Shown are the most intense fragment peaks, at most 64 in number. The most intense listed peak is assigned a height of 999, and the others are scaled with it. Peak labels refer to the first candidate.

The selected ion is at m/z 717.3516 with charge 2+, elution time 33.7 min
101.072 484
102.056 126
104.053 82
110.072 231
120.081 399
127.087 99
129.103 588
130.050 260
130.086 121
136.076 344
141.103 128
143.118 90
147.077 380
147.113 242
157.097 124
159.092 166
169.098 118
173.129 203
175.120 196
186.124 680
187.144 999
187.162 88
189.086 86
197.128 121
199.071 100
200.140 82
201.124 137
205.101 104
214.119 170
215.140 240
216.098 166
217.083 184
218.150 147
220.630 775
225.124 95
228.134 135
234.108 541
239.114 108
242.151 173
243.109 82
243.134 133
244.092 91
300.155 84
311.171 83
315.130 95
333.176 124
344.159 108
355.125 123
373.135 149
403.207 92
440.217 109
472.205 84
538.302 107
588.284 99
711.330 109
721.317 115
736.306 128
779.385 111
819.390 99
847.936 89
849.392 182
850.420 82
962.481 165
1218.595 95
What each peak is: 147.08 y1 +Q, 234.11 y2 +S, 588.28 b5, 130.05 y1-NH3, 216.10 y2-H2O, 217.08 y2-NH3, 344.16 y3-H2O, 205.10 a2, 101.07 imm(Q), 102.06 imm(E), 104.05 imm(M)
Possible identities:
#1 TMQNLEIELQSQ (prob. 0.70)
Observed mass: 1432.689 Da

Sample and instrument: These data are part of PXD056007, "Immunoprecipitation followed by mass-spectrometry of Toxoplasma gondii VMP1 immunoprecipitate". Species sampled: Toxoplasma gondii RH. Recorded for this sample: strain: RH TIR1; material: tachyzoites grown in human foreskin fibroblasts; genotype: parental (RHTIR1); treatment: no auxin (IAA); time: 48 h post-infection; extract: anti-HA immunoprecipitate. The protein sample was treated with trypsin for digestion. Spectra from Q Exactive HF, fragmentation method HCD.